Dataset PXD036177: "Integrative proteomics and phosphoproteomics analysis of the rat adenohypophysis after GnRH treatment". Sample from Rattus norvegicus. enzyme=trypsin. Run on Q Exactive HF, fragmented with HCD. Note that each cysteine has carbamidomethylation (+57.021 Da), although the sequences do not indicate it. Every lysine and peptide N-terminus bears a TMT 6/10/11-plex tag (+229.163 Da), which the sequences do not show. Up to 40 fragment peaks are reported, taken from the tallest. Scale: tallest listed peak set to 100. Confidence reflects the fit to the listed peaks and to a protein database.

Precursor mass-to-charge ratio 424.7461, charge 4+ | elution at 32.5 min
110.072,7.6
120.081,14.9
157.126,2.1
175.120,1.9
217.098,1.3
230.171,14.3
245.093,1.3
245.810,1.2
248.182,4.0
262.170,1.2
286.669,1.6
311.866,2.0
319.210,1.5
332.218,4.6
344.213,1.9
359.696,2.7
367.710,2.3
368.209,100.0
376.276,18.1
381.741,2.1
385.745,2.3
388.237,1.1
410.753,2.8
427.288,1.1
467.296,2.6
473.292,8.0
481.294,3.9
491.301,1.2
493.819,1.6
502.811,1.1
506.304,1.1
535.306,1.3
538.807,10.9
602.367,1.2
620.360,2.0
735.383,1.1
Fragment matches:
| m/z | ion |
|---|---|
| 376.276 | y1 +K |
| 473.292 | y2 +D(-h2o) |
| 620.360 | y3 +F |
| 735.383 | y4 +D |
| 262.170 | b2^2 +HR |
| 368.209 | b4^2 +PD |
| 245.810 | b4^3 |
| 481.294 | b6^2 +LI |
| 538.807 | b7^2 +D |
| 506.304 | b2-17 |
| 602.367 | b3-18 |
| 359.696 | b4-17^2 |
| 217.098 | internal FD(-h2o)-28 |
| 245.093 | internal FD(-h2o) |
| 110.072 | immonium H |
| 120.081 | immonium F |
| 230.171 | whole tag |
Candidate: HRPDLIDFD(-h2o)K
Confidence: 85%
Precursor error: +2.5 ppm | Bonds covered: 6 of 9 | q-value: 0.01 | Residues whose order the peaks leave open: H1-R2, P3-D4